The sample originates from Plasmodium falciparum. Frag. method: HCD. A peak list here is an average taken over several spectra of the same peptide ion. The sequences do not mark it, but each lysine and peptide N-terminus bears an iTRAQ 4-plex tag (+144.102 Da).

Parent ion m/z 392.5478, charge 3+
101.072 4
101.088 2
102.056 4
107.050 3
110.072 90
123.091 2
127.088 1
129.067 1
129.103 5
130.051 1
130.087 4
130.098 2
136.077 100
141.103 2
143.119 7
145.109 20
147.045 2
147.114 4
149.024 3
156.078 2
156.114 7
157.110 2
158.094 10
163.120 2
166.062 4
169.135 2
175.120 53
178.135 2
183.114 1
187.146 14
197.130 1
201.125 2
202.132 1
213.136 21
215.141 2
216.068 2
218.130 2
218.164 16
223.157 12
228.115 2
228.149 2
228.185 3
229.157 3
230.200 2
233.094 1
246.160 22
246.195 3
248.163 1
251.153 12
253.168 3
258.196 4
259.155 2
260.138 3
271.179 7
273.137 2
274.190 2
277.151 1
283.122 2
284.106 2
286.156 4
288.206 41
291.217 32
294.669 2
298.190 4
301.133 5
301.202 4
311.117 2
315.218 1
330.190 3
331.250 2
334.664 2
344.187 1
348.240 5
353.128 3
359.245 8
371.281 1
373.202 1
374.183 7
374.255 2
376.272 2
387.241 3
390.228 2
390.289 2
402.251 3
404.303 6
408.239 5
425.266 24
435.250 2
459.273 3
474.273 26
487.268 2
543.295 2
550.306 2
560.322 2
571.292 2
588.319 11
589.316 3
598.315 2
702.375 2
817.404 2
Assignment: TLDNYHLR (prob. 0.99)
Chemical formula: C49[13C]3H82N15[15N]O15 | Calculated monoisotopic mass: 1174.6217 Da | Bonds covered: 7 of 7 | From protein: Small ribosomal subunit protein eS1 (RPS3A, O97313) | Organism: Plasmodium falciparum | Residues the ladder does not order: none
Peak assignments:
110.072 imm. H
136.077 imm. Y
145.109 tag ion
157.110 y1-H2O
158.094 y1-NH3
175.120 y1
213.136 y3^2+
218.164 a1
223.157 int(HL-CO)
246.160 b1
251.153 int(HL)
271.179 y2-NH3
273.137 y6^3+
286.156 y4-NH3^2+
288.206 y2
294.669 y4^2+
301.133 int(YH)
331.250 a2
359.245 b2
408.239 y3-NH3
425.266 y3
474.273 b3
560.322 a4
571.292 b4-NH3
588.319 b4
589.316 b4 M+1
702.375 y5
817.404 y6